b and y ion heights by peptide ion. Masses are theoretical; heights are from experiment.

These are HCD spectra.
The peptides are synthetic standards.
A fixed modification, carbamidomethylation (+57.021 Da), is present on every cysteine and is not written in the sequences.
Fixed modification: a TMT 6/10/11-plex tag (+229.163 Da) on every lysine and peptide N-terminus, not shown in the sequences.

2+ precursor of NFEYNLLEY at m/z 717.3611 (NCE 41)
182.0812  16 [y1]
344.2131  15 [b1]
491.2816  21 [b2]
620.3242  76 [b3]
783.3875  48 [b4]
897.4304  100 [b5]
1010.5145  12 [b6]

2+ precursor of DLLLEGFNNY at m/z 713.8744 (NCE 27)
182.0812  5 [y1]
296.1241  16 [y2]
345.1971  3 [b1]
410.1670  8 [y3]
458.2812  9 [b2]
557.2354  2 [y4]
571.3653  50 [b3]
684.4493  79 [b4]
743.2995  3 [y6]
813.4919  100 [b5]
856.3835  1 [y7]
870.5134  84 [b6]
1017.5818  62 [b7]
1131.6248  40 [b8]
1245.6677  7 [b9]

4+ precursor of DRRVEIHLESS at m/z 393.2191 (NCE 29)
106.0499  24 [y1]
193.0819  21 [y2]
251.1528  2 [b2++]
295.8416  6 [b5+++]
329.2033  1 [b3++]
333.5363  2 [b6+++]
345.1971  26 [b1]
379.2226  100 [b7+++]
416.9173  14 [b8+++]
443.2588  20 [b5++]
459.9315  23 [b9+++]
488.9422  7 [b10+++]
499.8009  21 [b6++]
568.3303  92 [b7++]
624.8724  4 [b8++]

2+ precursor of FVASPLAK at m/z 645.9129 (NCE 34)
329.2285  2 [y4++]
376.2757  44 [y1]
377.2386  89 [b1]
447.3128  29 [y2]
476.3070  68 [b2]
547.3442  57 [b3]
560.3969  6 [y3]
634.3762  71 [b4]
657.4497  100 [y4]
744.4817  40 [y5]
815.5188  44 [y6]
844.5130  10 [b6]
914.5872  29 [y7]

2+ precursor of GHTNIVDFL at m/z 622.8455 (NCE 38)
132.1019  2 [y1]
279.1703  8 [y2]
287.1917  2 [b1]
320.1742  100 [b4++]
376.7163  29 [b5++]
424.2506  11 [b2]
426.2505  3 [b6++]
483.7639  21 [b7++]
525.2983  5 [b3]
639.3412  24 [b4]
752.4252  9 [b5]
851.4937  4 [b6]
966.5206  9 [b7]